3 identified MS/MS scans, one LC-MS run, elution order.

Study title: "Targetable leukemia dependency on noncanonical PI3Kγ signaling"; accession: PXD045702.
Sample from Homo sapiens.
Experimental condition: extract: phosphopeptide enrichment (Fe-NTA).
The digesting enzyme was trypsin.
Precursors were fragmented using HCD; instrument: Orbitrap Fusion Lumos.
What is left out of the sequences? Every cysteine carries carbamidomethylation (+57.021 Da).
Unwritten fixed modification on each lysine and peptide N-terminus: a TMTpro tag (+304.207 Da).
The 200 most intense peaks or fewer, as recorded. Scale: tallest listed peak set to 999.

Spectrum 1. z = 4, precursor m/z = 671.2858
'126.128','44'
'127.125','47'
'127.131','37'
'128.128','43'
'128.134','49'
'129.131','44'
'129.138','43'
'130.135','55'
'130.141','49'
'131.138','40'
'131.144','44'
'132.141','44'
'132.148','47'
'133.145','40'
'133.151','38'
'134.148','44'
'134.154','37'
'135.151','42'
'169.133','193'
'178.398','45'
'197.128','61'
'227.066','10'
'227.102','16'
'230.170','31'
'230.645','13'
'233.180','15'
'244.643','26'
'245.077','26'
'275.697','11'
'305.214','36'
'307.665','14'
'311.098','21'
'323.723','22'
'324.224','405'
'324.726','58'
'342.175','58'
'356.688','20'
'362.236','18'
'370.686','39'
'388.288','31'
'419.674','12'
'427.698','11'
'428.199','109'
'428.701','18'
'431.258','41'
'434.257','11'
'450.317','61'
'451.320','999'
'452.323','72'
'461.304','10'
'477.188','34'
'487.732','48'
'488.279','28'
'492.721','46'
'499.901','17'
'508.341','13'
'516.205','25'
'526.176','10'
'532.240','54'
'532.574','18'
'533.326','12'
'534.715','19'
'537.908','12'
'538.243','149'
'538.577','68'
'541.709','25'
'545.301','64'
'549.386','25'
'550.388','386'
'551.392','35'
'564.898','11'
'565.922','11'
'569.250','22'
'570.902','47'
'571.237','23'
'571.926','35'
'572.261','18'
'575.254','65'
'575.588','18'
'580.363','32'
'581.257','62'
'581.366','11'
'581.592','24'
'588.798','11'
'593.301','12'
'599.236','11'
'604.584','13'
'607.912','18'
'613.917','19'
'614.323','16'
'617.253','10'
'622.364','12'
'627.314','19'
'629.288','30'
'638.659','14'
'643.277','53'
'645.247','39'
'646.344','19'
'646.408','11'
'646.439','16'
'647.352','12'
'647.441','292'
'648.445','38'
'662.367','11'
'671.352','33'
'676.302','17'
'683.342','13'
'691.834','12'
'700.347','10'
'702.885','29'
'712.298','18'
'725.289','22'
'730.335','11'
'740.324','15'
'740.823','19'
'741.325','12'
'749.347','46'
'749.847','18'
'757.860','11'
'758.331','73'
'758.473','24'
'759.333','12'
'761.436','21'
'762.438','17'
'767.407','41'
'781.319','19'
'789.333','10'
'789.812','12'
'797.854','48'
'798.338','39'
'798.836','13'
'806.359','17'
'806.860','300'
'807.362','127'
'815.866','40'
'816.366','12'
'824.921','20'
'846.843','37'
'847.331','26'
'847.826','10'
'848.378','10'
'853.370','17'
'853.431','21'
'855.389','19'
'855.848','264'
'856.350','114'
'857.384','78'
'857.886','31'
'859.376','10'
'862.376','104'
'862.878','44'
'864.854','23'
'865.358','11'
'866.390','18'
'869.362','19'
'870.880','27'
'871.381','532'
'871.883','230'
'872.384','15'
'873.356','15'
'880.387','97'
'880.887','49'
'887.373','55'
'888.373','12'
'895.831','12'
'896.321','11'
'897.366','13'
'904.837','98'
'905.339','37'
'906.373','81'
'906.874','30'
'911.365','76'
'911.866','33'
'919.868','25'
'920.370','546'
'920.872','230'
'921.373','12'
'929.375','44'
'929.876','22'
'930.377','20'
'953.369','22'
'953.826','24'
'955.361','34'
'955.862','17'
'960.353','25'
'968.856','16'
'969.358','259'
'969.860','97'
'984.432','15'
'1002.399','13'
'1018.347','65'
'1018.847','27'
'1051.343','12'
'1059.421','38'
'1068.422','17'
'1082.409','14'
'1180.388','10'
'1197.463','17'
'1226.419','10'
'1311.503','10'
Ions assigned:
126.128 → reporter
127.125 → reporter
127.131 → reporter
128.128 → reporter
128.134 → reporter
129.131 → reporter
129.138 → reporter
130.135 → reporter
130.141 → reporter
131.138 → reporter
131.144 → reporter
132.141 → reporter
132.148 → reporter
133.145 → reporter
133.151 → reporter
134.148 → reporter
134.154 → reporter
135.151 → reporter
275.697 → y2²⁺
305.214 → whole tag
324.224 → y3²⁺
324.726 → y3²⁺ M+1
362.236 → b1
431.258 → b2-H3PO4
451.320 → y1
452.323 → y1 M+1
488.279 → b3-H3PO4
516.205 → internal-REDD
545.301 → b4-H3PO4
550.388 → y2
551.392 → y2 M+1
643.277 → b4
646.344 → y8²⁺
647.441 → y3
648.445 → y3 M+1
702.885 → y9²⁺
712.298 → b5-H3PO4
725.289 → b11-H3PO4²⁺
758.473 → y4-H2O
767.407 → y10²⁺
789.812 → b12-H3PO4²⁺
824.921 → y11²⁺
847.331 → b13-H3PO4²⁺
847.826 → b13-H3PO4²⁺ M+1
853.431 → y12²⁺
896.321 → b13²⁺
904.837 → b14-H3PO4²⁺
905.339 → b14-H3PO4²⁺ M+1
953.826 → b14²⁺
969.358 → b15-H3PO4²⁺
969.860 → b15-H3PO4²⁺ M+1
1018.347 → b15²⁺
1018.847 → b15²⁺ M+1
1051.343 → b8-H3PO4
1180.388 → b9-H3PO4
Call: GS[Phospho]GGS[Phospho]S[Phospho]GDELREDDEPVK (prob. 99%)
Error: -0.6 ppm
Matched intensity: 40%
Source protein: Hepatoma-derived growth factor-related protein 2 (HDGFL2, Q7Z4V5)
Location: 365-382
Observed mass: 2681.114 Da
Residues the ladder does not order: S2-G4, R11-D13

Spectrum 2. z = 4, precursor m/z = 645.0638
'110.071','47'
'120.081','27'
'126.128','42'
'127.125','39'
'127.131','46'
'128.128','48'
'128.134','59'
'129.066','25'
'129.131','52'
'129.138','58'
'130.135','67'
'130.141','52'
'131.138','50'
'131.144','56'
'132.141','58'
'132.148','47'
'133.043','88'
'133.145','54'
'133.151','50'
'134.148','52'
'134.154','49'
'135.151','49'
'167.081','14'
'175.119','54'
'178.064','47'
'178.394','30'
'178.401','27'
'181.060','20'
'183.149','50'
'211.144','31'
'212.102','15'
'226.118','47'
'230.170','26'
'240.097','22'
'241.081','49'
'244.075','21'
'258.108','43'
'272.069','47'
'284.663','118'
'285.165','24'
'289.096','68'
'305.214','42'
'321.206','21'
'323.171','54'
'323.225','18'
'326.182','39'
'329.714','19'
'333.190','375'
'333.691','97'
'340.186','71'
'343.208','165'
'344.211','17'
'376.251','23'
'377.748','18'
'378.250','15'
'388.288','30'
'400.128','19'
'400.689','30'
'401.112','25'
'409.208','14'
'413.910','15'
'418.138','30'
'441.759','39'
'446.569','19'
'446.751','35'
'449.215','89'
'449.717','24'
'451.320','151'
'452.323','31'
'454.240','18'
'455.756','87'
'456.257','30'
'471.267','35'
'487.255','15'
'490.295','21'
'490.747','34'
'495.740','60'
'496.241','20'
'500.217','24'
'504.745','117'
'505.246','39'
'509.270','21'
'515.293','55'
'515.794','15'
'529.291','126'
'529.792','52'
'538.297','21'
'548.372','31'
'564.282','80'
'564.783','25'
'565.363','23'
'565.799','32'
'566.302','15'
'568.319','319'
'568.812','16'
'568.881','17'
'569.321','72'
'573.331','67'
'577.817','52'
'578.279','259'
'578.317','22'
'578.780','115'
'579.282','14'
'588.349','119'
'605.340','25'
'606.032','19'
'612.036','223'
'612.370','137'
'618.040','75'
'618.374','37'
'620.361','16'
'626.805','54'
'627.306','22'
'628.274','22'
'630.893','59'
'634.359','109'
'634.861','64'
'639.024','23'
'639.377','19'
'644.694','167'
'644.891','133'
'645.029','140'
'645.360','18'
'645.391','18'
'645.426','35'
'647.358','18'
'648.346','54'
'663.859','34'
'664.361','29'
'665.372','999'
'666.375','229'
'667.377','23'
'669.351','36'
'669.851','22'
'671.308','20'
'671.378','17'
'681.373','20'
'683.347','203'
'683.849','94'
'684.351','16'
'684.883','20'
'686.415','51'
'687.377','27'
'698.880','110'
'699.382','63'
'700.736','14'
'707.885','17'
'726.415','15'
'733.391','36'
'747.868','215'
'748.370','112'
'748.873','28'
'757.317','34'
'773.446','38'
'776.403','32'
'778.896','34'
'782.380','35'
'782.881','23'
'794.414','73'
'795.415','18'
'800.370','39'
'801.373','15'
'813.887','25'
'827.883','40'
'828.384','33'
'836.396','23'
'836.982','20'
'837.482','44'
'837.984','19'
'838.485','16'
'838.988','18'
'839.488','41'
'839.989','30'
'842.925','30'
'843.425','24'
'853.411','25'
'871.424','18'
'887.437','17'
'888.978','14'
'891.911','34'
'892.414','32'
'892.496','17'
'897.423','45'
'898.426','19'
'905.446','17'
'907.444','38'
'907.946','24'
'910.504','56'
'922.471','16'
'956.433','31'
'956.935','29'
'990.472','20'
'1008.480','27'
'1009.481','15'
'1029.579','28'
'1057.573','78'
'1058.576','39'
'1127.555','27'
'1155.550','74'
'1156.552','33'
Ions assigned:
110.071 → Imm-H
120.081 → Imm-F
126.128 → reporter
127.125 → reporter
127.131 → reporter
128.128 → reporter
128.134 → reporter
129.131 → reporter
129.138 → reporter
130.135 → reporter
130.141 → reporter
131.138 → reporter
131.144 → reporter
132.141 → reporter
132.148 → reporter
133.043 → Imm-C(cam)
133.145 → reporter
133.151 → reporter
134.148 → reporter
134.154 → reporter
135.151 → reporter
175.119 → y1
183.149 → internal-PI-CO
211.144 → internal-PI
226.118 → internal-PQ
240.097 → internal-QE-H2O
258.108 → internal-QE
284.663 → y5²⁺
285.165 → y5²⁺ M+1
289.096 → internal-CQ
305.214 → whole tag
323.171 → internal-PPQ
326.182 → y3-NH3
333.190 → y6²⁺
333.691 → y6²⁺ M+1
340.186 → internal-PIE
343.208 → y3
344.211 → y3 M+1
376.251 → b1
400.128 → internal-ECQ-H2O
418.138 → internal-ECQ
454.240 → y4-NH3
455.756 → b6-H3PO4²⁺
456.257 → b6-H3PO4²⁺ M+1
471.267 → y4
487.255 → internal-FPIE
490.295 → b2
495.740 → b6-H2O²⁺
496.241 → b6-H2O²⁺ M+1
500.217 → internal-PIEC
504.745 → b6²⁺
505.246 → b6²⁺ M+1
529.291 → b7-H3PO4²⁺
529.792 → b7-H3PO4²⁺ M+1
568.319 → y5
569.321 → y5 M+1
573.331 → b3-H3PO4
577.817 → b8-H3PO4²⁺
578.279 → b7²⁺
578.317 → b8-H3PO4²⁺ M+1
578.780 → b7²⁺ M+1
579.282 → b7²⁺ M+2
626.805 → b8²⁺
627.306 → b8²⁺ M+1
628.274 → internal-PIECQ
634.359 → b9-H3PO4²⁺
634.861 → b9-H3PO4²⁺ M+1
648.346 → y6-NH3
665.372 → y6
666.375 → y6 M+1
667.377 → y6 M+2
671.308 → b3
683.347 → b9²⁺
683.849 → b9²⁺ M+1
684.351 → b9²⁺ M+2
686.415 → b4-H3PO4
698.880 → b10-H3PO4²⁺
699.382 → b10-H3PO4²⁺ M+1
747.868 → b10²⁺
748.370 → b10²⁺ M+1
748.873 → b10²⁺ M+2
757.317 → internal-PIECQE
773.446 → b5-H3PO4
776.403 → y7-H2O
778.896 → b11-H3PO4²⁺
794.414 → y7
795.415 → y7 M+1
827.883 → b11²⁺
828.384 → b11²⁺ M+1
842.925 → b12-H3PO4²⁺
843.425 → a5
853.411 → y14²⁺
871.424 → b5
891.911 → b12²⁺
892.414 → b12²⁺ M+1
905.446 → y8-NH3
907.444 → b13-H3PO4²⁺
907.946 → b13-H3PO4²⁺ M+1
910.504 → b6-H3PO4
922.471 → y8
956.433 → b13²⁺
956.935 → b13²⁺ M+1
990.472 → b6-H2O
1008.480 → b6
1009.481 → b6 M+1
1057.573 → b7-H3PO4
1058.576 → b7-H3PO4 M+1
1127.555 → a7
1155.550 → b7
1156.552 → b7 M+1
Call: ANT[Phospho]LSHFPIECQEPPQPAR as its M+1 isotope (prob. 98%)
Matched intensity: 69%
Source protein: TBC1 domain family member 1 (TBC1D1, Q86TI0)
Location: 594-612
Observed mass: 2576.226 Da (M+1 peak)
Residues the ladder does not order: L4-S5, P17-A18

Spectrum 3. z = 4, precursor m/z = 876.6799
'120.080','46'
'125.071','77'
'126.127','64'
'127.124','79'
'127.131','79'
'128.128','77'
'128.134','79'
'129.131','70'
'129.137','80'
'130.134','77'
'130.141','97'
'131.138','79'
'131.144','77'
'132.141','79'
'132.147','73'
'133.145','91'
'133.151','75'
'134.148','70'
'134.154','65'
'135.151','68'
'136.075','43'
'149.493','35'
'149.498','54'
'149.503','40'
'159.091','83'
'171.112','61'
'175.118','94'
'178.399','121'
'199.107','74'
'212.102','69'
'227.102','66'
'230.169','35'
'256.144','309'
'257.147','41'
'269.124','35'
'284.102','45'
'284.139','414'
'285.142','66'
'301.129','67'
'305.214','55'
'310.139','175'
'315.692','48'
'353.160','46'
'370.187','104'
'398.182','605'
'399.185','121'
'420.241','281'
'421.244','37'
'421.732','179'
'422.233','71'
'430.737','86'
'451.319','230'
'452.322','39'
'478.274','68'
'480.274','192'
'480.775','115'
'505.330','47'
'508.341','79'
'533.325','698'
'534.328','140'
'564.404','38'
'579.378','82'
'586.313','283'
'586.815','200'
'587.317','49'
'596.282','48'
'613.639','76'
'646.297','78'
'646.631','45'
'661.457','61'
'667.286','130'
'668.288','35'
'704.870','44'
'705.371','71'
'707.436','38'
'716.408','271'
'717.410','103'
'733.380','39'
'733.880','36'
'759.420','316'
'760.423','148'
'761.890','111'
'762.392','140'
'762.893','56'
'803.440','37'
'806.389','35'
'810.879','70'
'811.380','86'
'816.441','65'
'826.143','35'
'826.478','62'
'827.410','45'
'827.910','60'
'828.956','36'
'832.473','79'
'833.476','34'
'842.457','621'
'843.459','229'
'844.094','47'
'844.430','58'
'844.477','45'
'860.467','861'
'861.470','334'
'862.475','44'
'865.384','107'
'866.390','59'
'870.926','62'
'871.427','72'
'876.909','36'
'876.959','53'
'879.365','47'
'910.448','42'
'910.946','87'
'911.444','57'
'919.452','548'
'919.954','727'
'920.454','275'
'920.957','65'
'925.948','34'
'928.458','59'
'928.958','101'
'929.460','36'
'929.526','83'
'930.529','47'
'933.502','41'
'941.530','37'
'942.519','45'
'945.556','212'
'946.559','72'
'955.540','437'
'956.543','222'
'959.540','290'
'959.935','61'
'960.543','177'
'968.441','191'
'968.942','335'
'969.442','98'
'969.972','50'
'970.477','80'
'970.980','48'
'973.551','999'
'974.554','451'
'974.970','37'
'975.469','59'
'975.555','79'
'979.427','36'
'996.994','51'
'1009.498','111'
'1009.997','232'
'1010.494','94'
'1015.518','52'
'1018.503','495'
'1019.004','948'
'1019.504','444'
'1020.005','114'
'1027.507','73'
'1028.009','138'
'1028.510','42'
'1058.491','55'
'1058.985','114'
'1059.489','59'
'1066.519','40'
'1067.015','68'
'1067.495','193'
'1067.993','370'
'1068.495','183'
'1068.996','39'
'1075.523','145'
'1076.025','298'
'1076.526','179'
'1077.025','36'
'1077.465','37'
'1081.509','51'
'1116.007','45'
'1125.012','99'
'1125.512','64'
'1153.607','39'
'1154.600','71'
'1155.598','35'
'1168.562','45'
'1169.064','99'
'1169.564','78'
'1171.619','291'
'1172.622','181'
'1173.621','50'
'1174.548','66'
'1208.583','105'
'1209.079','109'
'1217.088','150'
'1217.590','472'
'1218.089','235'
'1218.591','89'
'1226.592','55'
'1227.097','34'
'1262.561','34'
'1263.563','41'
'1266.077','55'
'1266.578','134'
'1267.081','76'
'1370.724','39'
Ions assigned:
120.080 → Imm-F
126.127 → reporter
127.124 → reporter
127.131 → reporter
128.128 → reporter
128.134 → reporter
129.131 → reporter
129.137 → reporter
130.134 → reporter
130.141 → reporter
131.138 → reporter
131.144 → reporter
132.141 → reporter
132.147 → reporter
133.145 → reporter
133.151 → reporter
134.148 → reporter
134.154 → reporter
135.151 → reporter
159.091 → Imm-W
171.112 → internal-PT-CO
175.118 → y1
199.107 → internal-PT
212.102 → internal-NP
227.102 → internal-PE
256.144 → internal-PW-CO
257.147 → internal-PW-CO M+1
269.124 → internal-GGPG
284.139 → internal-PW
285.142 → internal-PW M+1
301.129 → internal-WN
305.214 → whole tag
398.182 → internal-PWN
399.185 → internal-PWN M+1
420.241 → b1
421.244 → b1 M+1
480.274 → y8²⁺
480.775 → y8²⁺ M+1
505.330 → a2
533.325 → b2
534.328 → b2 M+1
586.313 → y10²⁺
586.815 → y10²⁺ M+1
587.317 → y10²⁺ M+2
596.282 → internal-PWNPT
704.870 → y13-H3PO4²⁺
705.371 → y13-H3PO4²⁺ M+1
716.408 → y6
717.410 → y6 M+1
733.380 → y14-H3PO4²⁺
733.880 → y14-H3PO4²⁺ M+1
759.420 → b4
760.423 → b4 M+1
761.890 → y15-H3PO4²⁺
762.392 → y15-H3PO4²⁺ M+1
762.893 → y15-H3PO4²⁺ M+2
810.879 → y15²⁺
811.380 → y15²⁺ M+1
827.410 → y16-H3PO4²⁺
827.910 → y16-H3PO4²⁺ M+1
832.473 → a5
833.476 → a5 M+1
842.457 → b5-H2O
843.459 → b5-H2O M+1
860.467 → b5
861.470 → b5 M+1
862.475 → b5 M+2
870.926 → y17-H3PO4²⁺
871.427 → y17-H3PO4²⁺ M+1
919.452 → y18-H3PO4²⁺
919.954 → y18-H3PO4²⁺ M+1
920.454 → y18-H3PO4²⁺ M+2
920.957 → y18-H3PO4²⁺ M+3
941.530 → y8-H2O
942.519 → y8-NH3
945.556 → a6
946.559 → a6 M+1
955.540 → b6-H2O
956.543 → b6-H2O M+1
959.540 → y8
959.935 → y18-NH3²⁺
960.543 → y8 M+1
968.441 → y18²⁺
968.942 → y18²⁺ M+1
969.442 → y18²⁺ M+2
969.972 → y19-H3PO4²⁺
970.477 → y19-H3PO4²⁺ M+1
970.980 → y19-H3PO4²⁺ M+2
973.551 → b6
974.554 → b6 M+1
975.555 → b6 M+2
1018.503 → y20-H3PO4²⁺
1019.004 → y20-H3PO4²⁺ M+1
1019.504 → y20-H3PO4²⁺ M+2
1020.005 → y20-H3PO4²⁺ M+3
1058.491 → y20-H2O²⁺
1058.985 → y20-NH3²⁺
1059.489 → y20-NH3²⁺ M+1
1067.495 → y20²⁺
1067.993 → y20²⁺ M+1
1068.495 → y20²⁺ M+2
1068.996 → y20²⁺ M+3
1075.523 → y21-H3PO4²⁺
1076.025 → y21-H3PO4²⁺ M+1
1076.526 → y21-H3PO4²⁺ M+2
1077.025 → y21-H3PO4²⁺ M+3
1116.007 → y21-NH3²⁺
1153.607 → y10-H2O
1154.600 → y10-NH3
1155.598 → y10-NH3 M+1
1168.562 → y22-H3PO4²⁺
1169.064 → y22-H3PO4²⁺ M+1
1169.564 → y22-H3PO4²⁺ M+2
1171.619 → y10
1172.622 → y10 M+1
1173.621 → y10 M+2
1217.088 → y23-H3PO4²⁺
1266.077 → y23²⁺
1266.578 → y23²⁺ M+1
1267.081 → y23²⁺ M+2
1370.724 → b9
Call: DLPETIPWNPTPSMGGPGT[Phospho]PDSRPPFLSR (prob. 99%)
Error: -0.3 ppm
Matched intensity: 77%
Source protein: Serine/threonine-protein kinase N1 (PKN1, Q16512)
Location: 335-363
Observed mass: 3502.690 Da
Residues the ladder does not order: P3-E4, P7-N9, P10-T11, P12-M14, G15-T19, P20-D21, S22-R23, P24-S28